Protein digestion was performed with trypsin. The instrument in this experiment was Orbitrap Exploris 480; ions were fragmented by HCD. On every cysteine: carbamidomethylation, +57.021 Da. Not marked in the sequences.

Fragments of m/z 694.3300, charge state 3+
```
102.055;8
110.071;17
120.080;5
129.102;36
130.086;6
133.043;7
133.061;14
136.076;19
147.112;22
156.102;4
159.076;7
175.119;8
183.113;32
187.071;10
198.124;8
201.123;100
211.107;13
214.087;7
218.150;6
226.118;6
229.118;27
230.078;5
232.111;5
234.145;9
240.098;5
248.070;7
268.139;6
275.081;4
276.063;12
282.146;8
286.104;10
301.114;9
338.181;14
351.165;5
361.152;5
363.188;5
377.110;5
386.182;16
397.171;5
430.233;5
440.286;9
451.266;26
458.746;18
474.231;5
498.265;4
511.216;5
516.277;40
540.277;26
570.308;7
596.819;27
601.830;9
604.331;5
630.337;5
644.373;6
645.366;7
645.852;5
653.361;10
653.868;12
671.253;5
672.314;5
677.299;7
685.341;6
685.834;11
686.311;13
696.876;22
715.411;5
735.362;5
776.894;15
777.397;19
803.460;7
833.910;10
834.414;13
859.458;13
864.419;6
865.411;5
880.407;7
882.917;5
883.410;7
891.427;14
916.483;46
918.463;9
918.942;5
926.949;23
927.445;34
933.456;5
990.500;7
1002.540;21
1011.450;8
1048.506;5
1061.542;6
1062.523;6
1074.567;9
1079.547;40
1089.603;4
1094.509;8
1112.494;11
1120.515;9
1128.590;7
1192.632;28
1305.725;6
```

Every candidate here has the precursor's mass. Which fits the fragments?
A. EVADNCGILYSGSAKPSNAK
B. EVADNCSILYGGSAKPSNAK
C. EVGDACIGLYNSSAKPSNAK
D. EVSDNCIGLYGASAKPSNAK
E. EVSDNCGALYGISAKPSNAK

It is B, EVADNCSILYGGSAKPSNAK. How many b and y ions does each candidate match? 13 for A, 21 for B, 7 for C, 7 for D and 7 for E.

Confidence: 90%
Explained peaks: {"102.055": "a_1", "129.102": "y_1-18", "130.086": "y_1-17", "133.043": "imm C(cam)", "136.076": "imm Y", "147.112": "y_1", "159.076": "SA internal", "187.071": "AD internal", "201.123": "a_2", "211.107": "b_2-18", "218.150": "y_2", "229.118": "b_2", "230.078": "DN internal", "248.070": "CS internal", "275.081": "NC internal", "282.146": "b_3-18", "301.114": "ADN internal", "361.152": "CSI internal", "397.171": "b_4-18", "430.233": "y_9(2+)", "458.746": "y_10(2+)", "498.265": "y_5-18", "511.216": "b_5-18", "516.277": "y_5", "540.277": "y_11(2+)", "596.819": "y_12(2+)", "644.373": "y_6", "653.361": "y_13(2+)", "653.868": "y_13(2+)+i", "696.876": "y_14(2+)", "715.411": "y_7", "776.894": "y_15(2+)", "777.397": "y_15(2+)+i", "833.910": "y_16(2+)", "834.414": "y_16(2+)+i", "859.458": "y_9", "882.917": "y_17-17(2+)", "891.427": "y_17(2+)", "916.483": "y_10", "926.949": "y_18(2+)", "927.445": "y_18(2+)+i", "1061.542": "y_11-18", "1062.523": "y_11-17", "1079.547": "y_11", "1192.632": "y_12", "1305.725": "y_13"}